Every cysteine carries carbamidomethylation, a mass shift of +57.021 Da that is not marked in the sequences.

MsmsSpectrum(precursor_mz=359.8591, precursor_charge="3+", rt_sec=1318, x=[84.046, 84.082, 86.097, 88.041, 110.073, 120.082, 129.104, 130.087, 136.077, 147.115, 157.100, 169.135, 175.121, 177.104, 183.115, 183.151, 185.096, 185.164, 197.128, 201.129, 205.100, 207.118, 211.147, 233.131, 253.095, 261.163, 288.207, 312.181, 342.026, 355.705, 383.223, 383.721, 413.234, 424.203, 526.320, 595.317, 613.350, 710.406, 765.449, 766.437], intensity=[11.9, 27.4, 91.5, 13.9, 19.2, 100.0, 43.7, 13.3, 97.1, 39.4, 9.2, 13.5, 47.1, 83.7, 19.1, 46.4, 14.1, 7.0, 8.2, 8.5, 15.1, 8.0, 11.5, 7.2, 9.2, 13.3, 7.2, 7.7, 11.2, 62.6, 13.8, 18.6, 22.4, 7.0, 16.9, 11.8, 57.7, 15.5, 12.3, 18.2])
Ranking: {"GFYPSITHR": "99%"}
Molecular formula: C50H72N14O13 | Theoretical neutral mass: 1076.5403 Da | Precursor mass error: +14.0 ppm | Cleavages seen: 7 of 8 | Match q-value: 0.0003 | Source protein: NADH-ubiquinone oxidoreductase chain 5 (MT-ND5, P03915) | Location: 527-535 | Taxon: Homo sapiens | Observed mass: 1076.555 Da | Specificity: one end was not made by the enzyme
Peak identities: 86.097 -> Imm-L/I, 110.073 -> Imm-H, 120.082 -> Imm-F, 136.077 -> Imm-Y, 157.100 -> PS-28 internal, 175.121 -> y1, 177.104 -> a2, 185.096 -> PS internal, 205.100 -> b2, 207.118 -> y3^2+, 312.181 -> y2, 355.705 -> y6^2+, 413.234 -> y3, 526.320 -> y4, 613.350 -> y5, 710.406 -> y6

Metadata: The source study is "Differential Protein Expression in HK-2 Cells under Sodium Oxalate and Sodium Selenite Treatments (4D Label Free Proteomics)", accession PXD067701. The sample material stems from Homo sapiens. Sample details: strain: HK-2; material: cells; treatment: sodium oxalate. enzyme=trypsin. These are HCD spectra acquired on Q Exactive.